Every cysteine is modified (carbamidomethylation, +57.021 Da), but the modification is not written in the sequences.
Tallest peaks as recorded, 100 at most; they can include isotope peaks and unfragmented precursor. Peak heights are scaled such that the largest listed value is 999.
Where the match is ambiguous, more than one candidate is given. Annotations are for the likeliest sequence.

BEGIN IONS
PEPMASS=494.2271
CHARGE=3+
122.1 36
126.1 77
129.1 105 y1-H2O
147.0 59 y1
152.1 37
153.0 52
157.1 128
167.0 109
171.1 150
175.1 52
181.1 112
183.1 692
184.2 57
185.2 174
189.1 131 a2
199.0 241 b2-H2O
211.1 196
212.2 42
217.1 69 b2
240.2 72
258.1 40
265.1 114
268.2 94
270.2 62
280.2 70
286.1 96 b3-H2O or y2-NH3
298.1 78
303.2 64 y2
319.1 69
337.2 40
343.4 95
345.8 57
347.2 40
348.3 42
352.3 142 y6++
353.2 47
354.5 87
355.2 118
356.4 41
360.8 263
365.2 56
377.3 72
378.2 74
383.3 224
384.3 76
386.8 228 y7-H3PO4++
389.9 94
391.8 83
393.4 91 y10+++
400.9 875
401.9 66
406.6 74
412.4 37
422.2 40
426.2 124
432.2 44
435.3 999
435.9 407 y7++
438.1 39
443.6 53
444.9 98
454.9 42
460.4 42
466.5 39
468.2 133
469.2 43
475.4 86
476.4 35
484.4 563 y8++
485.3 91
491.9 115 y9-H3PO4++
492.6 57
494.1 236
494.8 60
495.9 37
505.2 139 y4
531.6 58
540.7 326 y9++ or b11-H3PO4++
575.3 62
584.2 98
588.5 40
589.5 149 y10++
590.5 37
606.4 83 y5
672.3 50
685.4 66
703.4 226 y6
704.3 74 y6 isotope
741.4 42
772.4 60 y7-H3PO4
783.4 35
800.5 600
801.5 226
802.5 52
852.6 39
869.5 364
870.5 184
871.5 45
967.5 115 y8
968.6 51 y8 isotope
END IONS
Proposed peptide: ESSPIPS[Phospho]PTSDRK
How sure: 99%
Alternative assignments: none
Modified residues: phosphorylation on S7
Elemental formula: C58H98N17O26P
Calculated mass: 1479.6607 Da
Backbone bonds with an ion: 9 of 12
Protein match: Spectrin beta chain, non-erythrocytic 1 (SPTBN1, Q01082)
Observed mass: 1479.659 Da

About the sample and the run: Sampled organism(s): Homo sapiens. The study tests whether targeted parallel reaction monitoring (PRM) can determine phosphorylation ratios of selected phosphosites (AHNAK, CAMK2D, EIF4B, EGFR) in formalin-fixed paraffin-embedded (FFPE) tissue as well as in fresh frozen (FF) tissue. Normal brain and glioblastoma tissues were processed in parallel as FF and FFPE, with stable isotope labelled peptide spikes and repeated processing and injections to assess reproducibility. Sample details: material: formalin-fixed paraffin-embedded brain tissue; clinical group: normal brain. The instrument was Orbitrap Fusion Lumos. MS2 resolution: low (0.5 m/z tolerance).